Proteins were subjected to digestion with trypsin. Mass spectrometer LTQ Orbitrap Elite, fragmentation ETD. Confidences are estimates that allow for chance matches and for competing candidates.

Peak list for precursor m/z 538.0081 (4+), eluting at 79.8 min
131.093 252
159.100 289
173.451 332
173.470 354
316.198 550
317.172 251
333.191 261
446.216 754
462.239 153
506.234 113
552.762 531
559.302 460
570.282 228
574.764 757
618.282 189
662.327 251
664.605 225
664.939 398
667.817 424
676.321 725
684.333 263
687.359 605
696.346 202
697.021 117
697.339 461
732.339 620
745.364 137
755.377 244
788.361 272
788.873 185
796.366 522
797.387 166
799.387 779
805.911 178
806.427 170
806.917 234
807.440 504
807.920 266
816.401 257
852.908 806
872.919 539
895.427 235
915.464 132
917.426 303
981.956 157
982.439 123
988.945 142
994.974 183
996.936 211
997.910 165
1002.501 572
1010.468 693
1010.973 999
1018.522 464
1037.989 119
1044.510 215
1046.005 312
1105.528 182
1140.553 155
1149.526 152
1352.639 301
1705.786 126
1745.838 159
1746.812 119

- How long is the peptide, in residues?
  18 residues.

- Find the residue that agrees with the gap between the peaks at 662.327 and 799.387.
  The match is histidine (H): gap 137.060, residue mass 137.059.

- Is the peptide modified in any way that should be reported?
  Yes. Modification(s): carbamidomethylation on C4.

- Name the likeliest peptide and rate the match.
  #1 LGQC[Carbamidomethyl]VSHDPHSVEQIEWK (0.99)

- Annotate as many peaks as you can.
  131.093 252 z1
159.100 289 unassigned
173.451 332 unassigned
173.470 354 unassigned
316.198 550 c3
317.172 251 z2
333.191 261 y2
446.216 754 z3
462.239 153 unassigned
506.234 113 c9++
552.762 531 unassigned
559.302 460 z4
570.282 228 z9++
574.764 757 c10++
618.282 189 c11++
662.327 251 c6
664.605 225 unassigned
664.939 398 unassigned
667.817 424 c12++
676.321 725 z11++
684.333 263 unassigned
687.359 605 z5
696.346 202 unassigned
697.021 117 unassigned
697.339 461 unassigned
732.339 620 c13++
745.364 137 unassigned
755.377 244 unassigned
788.361 272 z13++
788.873 185 unassigned
796.366 522 c14++
797.387 166 unassigned
799.387 779 c7
805.911 178 unassigned
806.427 170 unassigned
806.917 234 unassigned
807.440 504 unassigned
807.920 266 unassigned
816.401 257 z6
852.908 806 c15++
872.919 539 unassigned
895.427 235 unassigned
915.464 132 z7
917.426 303 c16++
981.956 157 z16++
982.439 123 unassigned
988.945 142 unassigned
994.974 183 unassigned
996.936 211 unassigned
997.910 165 unassigned
1002.501 572 z8
1010.468 693 c17++
1010.973 999 c17++ M+1
1018.522 464 y8
1037.989 119 unassigned
1044.510 215 unassigned
1046.005 312 unassigned
1105.528 182 unassigned
1140.553 155 unassigned
1149.526 152 unassigned
1352.639 301 z11+H
1705.786 126 unassigned
1745.838 159 unassigned
1746.812 119 unassigned

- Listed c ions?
  c3, c6, c7, c9, c10, c11, c12, c13, c14, c15, c16 and c17.

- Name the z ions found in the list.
  z1, z2, z3, z4, z5, z6, z7, z8, z9, z11, z13 and z16.

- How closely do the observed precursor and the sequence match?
  The calculated m/z comes out at 538.0087, for an error of -1.2 ppm.

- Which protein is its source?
  Tubulinyl-Tyr carboxypeptidase 1 (Vash1, Q8C1W1), residues 269 to 286.